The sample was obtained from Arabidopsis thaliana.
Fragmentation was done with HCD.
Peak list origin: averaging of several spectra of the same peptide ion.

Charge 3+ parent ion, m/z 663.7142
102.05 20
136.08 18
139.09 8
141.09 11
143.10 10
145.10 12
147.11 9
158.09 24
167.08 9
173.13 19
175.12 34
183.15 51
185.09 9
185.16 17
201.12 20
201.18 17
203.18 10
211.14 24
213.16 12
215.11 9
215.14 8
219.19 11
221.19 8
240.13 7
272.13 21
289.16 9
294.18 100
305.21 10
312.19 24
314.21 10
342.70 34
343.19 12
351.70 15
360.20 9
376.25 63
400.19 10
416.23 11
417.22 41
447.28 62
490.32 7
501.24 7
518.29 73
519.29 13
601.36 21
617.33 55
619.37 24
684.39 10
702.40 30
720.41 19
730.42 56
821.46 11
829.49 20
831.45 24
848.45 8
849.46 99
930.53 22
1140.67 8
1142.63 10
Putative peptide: [iTRAQ8plex]-AAATTEPLTVLVTGAGGR - confident, 99%
Molecular formula: C79[13C]7H149N24[15N]O28 | Explained intensity: 76% | Protein: Uncharacterized protein At2g37660, chloroplastic (At2g37660, O80934) | Organism: Arabidopsis thaliana
Ion assignments: {"175.12": "y1 +R", "289.16": "y3 +GG", "360.20": "y4 +A", "417.22": "y5 +G", "617.33": "y7 +VT", "730.42": "y8 +L", "829.49": "y9 +V", "930.53": "y10 +T", "1140.67": "y12 +PL", "376.25": "b1 +[iTRAQ8plex]-A", "447.28": "b2 +A", "619.37": "b4 +AT", "720.41": "b5 +T", "849.46": "b6 +E", "158.09": "y1-NH3", "215.11": "y2-NH3", "272.13": "y3-NH3", "400.19": "y5-NH3", "501.24": "y6-NH3", "601.36": "b4-H2O", "702.40": "b5-H2O", "831.45": "b6-H2O", "1142.63": "b9-H2O", "490.32": "a3", "821.46": "a6", "173.13": "internal-TV-CO", "183.15": "internal-PL-CO", "185.16": "internal-VL-CO", "201.12": "internal-TV", "211.14": "internal-PL", "213.16": "internal-VL", "215.14": "internal-LT", "294.18": "internal-PLT-H2O", "312.19": "internal-PLT", "314.21": "internal-LTV", "102.05": "immonium E", "305.21": "intact tag"}